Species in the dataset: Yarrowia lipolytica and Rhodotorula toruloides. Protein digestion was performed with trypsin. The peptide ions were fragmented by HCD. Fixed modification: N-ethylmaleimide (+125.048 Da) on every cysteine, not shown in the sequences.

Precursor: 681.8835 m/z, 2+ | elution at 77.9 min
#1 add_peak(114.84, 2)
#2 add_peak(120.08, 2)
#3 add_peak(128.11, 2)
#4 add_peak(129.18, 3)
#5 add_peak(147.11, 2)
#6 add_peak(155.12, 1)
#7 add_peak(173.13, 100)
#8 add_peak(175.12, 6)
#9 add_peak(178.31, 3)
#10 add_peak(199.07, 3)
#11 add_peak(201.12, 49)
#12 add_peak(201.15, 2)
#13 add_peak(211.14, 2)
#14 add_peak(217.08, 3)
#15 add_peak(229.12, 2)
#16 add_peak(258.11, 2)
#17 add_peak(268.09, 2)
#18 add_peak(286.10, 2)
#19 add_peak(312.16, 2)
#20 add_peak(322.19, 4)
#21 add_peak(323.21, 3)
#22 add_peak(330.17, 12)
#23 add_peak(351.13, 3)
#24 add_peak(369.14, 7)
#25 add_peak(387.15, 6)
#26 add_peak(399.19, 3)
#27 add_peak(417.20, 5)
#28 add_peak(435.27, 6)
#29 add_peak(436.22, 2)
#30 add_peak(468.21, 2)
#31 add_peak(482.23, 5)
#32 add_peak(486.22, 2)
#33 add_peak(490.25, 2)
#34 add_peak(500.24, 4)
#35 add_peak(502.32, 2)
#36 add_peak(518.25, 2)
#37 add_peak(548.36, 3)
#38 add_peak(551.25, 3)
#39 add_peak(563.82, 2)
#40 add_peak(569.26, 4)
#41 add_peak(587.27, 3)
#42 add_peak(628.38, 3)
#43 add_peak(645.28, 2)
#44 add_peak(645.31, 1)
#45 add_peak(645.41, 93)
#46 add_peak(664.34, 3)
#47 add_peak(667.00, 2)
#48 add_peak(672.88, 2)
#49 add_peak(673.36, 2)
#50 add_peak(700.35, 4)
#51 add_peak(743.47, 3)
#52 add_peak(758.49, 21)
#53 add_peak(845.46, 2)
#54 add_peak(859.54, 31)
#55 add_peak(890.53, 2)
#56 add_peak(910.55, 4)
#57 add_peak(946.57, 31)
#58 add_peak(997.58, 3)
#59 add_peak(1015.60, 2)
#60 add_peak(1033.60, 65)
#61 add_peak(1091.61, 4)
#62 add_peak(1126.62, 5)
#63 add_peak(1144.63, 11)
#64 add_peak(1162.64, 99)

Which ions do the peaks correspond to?
175.12 is y1; 322.19 is y2; 435.27 is y3; 548.36 is y4; 645.41 is y5; 758.49 is y6; 859.54 is y7; 946.57 is y8; 1033.60 is y9; 1162.64 is y10; 201.12 is b2; 330.17 is b3; 417.20 is b4; 628.38 is y5-NH3; 1015.60 is y9-H2O; 1144.63 is y10-H2O; 312.16 is b3-H2O; 399.19 is b4-H2O; 486.22 is b5-H2O; 587.27 is b6-H2O; 700.35 is b7-H2O; 173.13 is a2; 672.88 is prec-H2O²⁺; 199.07 is int. ES-H2O; 211.14 is int. LP; 217.08 is int. ES; 229.12 is int. VE; 120.08 is F immonium

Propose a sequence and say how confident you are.
1. TVESSTLPILFR (99%)